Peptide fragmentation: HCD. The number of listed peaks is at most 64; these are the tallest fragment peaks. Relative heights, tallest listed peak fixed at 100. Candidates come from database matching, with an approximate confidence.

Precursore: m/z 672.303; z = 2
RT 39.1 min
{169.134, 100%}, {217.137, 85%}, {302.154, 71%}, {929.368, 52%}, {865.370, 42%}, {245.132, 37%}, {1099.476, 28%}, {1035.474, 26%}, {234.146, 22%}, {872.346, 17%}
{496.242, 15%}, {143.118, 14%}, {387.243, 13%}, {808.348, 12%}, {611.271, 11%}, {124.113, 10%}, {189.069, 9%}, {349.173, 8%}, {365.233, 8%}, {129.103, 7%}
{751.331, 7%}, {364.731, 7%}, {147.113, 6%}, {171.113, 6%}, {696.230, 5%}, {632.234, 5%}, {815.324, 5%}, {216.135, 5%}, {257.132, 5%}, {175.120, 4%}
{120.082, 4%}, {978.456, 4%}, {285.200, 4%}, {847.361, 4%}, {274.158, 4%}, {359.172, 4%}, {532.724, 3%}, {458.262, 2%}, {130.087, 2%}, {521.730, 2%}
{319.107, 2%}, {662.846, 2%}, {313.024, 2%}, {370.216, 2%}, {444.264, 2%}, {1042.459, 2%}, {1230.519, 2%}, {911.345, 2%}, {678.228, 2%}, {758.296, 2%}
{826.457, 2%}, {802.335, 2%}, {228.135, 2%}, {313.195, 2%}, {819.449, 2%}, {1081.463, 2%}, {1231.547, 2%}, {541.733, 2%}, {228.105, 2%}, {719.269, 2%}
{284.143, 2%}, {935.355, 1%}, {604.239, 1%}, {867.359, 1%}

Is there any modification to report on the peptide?
Yes, record oxidation on M8.

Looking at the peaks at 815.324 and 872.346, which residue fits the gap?
Observed 57.022, residue mass 57.021, matched to glycine (G).

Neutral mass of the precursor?
A neutral mass of 1342.591 Da follows from (m/z − 1.00728) × 2.

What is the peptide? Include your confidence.
IMGLGGGM[+15.9949]DFDSK (confidence 99%)

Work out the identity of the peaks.
120.082 = imm(F) | 129.103 = y1-H2O | 130.087 = y1-NH3 | 143.118 = internal-GL-CO | 147.113 = y1 | 171.113 = internal-GL | 189.069 = internal-MG | 216.135 = y2-H2O | 217.137 = a2 | 228.135 = internal-GLG | 234.146 = y2 | 245.132 = b2 | 274.158 = a3 | 284.143 = b3-H2O | 302.154 = b3 | 319.107 = internal-GGGM[+15.9949] | 349.173 = y3 | 496.242 = y4 | 521.730 = y10++ | 541.733 = y11-NH3++ | 611.271 = y5 | 751.331 = y7-CH4SO | 808.348 = y8-CH4SO | 815.324 = y7 | 865.370 = y9-CH4SO | 872.346 = y8 | 929.368 = y9 | 978.456 = y10-CH4SO | 1035.474 = y11-CH4SO | 1042.459 = y10 | 1081.463 = y11-H2O | 1099.476 = y11 | 1230.519 = y12

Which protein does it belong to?
NAD-dependent protein deacetylase sirtuin-2 (SIRT2, Q8IXJ6), residues 300 to 312.

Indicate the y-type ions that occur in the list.
y1, y2, y3, y4, y5, y7, y8, y9, y10, y11 and y12.